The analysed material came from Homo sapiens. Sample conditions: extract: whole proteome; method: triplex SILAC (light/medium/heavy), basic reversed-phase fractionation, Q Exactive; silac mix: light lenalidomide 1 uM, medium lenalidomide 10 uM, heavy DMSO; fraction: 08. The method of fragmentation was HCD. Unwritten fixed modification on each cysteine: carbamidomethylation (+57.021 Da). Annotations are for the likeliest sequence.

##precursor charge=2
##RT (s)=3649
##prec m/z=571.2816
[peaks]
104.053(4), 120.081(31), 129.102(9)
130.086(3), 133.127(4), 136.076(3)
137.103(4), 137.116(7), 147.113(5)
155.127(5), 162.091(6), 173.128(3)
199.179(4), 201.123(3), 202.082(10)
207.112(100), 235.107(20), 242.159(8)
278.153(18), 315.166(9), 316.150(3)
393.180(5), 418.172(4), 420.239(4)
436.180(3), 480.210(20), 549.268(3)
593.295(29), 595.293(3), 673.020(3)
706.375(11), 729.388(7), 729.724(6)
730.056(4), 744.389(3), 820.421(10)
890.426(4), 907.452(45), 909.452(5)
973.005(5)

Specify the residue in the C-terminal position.
K, that is, lysine.

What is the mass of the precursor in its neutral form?
In daltons, 1140.549, from (m/z − 1.00728) × 2.

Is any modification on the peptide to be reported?
None to report.

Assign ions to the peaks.
mz,ion
147.113,y1
278.153,y2
393.180,y3
480.210,y4
593.295,y5
706.375,y6
820.421,y7
907.452,y8
235.107,b2
436.180,b4
549.268,b5
129.102,y1-H2O
130.086,y1-NH3
890.426,y8-NH3
418.172,b4-H2O
207.112,a2
173.128,int. IS-CO
201.123,int. IS
202.082,int. SN
315.166,int. SNI
316.150,int. ISD
104.053,imm M
120.081,imm F

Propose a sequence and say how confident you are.
1. SFSNIISDMK, probability 99%

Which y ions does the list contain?
y1, y2, y3, y4, y5, y6, y7 and y8.